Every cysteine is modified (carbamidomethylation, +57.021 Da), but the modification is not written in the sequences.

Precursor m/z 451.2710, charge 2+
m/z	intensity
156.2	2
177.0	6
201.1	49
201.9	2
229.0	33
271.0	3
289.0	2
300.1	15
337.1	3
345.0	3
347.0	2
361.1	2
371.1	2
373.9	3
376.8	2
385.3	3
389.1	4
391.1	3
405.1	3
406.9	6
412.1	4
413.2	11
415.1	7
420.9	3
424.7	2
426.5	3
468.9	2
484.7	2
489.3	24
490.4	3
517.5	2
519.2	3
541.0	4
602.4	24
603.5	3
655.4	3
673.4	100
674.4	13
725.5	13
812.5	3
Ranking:
1. DIAIKALSA (almost certain)
PTMs: none; Intensity explained: 80%; Backbone bonds with an ion: 5 of 8; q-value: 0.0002; From protein: Inclusion body clearance protein IML2 (SPBC83.16c, O94699); Residues the ladder does not order: D1-I2, K5-L7
What each peak is:
| m/z | ion |
|---|---|
| 673.4 | y7 |
| 201.1 | a2 |
| 229.0 | b2 |
| 489.3 | y5 |
| 602.4 | y6 |
| 300.1 | b3 |
| 725.5 | b7 |
| 674.4 | y7 isotope |
| 413.2 | b4 |
| 177.0 | y2 |
| 655.4 | y7-H2O |
| 603.5 | y6 isotope |
| 490.4 | y5 isotope |
| 812.5 | b8 |

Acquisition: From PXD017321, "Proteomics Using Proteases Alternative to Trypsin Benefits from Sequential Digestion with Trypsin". Material from Schizosaccharomyces pombe OY26 was analysed. Recorded for this sample: strain: oy26; material: whole cell lysate; extract: in-gel digest with AspN. Protease: Asp-N. Data were collected with CID fragmentation on LTQ Orbitrap Elite. Expect fragment mass errors of up to 0.5 m/z.